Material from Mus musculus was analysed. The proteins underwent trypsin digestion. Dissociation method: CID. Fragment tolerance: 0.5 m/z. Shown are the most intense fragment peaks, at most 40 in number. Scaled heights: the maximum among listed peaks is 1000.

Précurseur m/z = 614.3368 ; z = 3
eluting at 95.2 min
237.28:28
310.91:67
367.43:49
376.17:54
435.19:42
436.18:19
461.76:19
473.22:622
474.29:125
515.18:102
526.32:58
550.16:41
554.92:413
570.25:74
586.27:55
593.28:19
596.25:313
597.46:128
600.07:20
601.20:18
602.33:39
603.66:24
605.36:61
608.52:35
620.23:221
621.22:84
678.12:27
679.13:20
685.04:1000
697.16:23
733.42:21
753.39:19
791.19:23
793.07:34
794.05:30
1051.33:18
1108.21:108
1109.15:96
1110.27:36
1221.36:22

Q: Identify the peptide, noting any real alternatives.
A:
1. (tmt)-TTMDLMEGIFPK(tmt) | almost certain

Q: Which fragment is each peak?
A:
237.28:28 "y2++"
310.91:67 "?"
367.43:49 "?"
376.17:54 "y1+"
435.19:42 "?"
436.18:19 "?"
461.76:19 "?"
473.22:622 "y2+"
474.29:125 "y2+ M+1"
515.18:102 "?"
526.32:58 "?"
550.16:41 "?"
554.92:413 "b8++"
570.25:74 "?"
586.27:55 "?"
593.28:19 "?"
596.25:313 "?"
597.46:128 "?"
600.07:20 "?"
601.20:18 "?"
602.33:39 "?"
603.66:24 "?"
605.36:61 "?"
608.52:35 "parent-H2O+++"
620.23:221 "y3+"
621.22:84 "y3+ M+1"
678.12:27 "b4+"
679.13:20 "?"
685.04:1000 "b10++"
697.16:23 "?"
733.42:21 "?"
753.39:19 "?"
791.19:23 "b5+"
793.07:34 "?"
794.05:30 "?"
1051.33:18 "b7+"
1108.21:108 "b8+"
1109.15:96 "?"
1110.27:36 "?"
1221.36:22 "b9+"

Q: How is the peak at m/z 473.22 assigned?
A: Ion: y2+. m/z: 473.22. Corresponds to the last 2 residues (PK), charge 1+.

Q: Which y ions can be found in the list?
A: y1, y2 and y3.

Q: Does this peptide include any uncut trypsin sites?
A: No, none.

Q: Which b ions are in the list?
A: b4, b5, b7, b8, b9 and b10.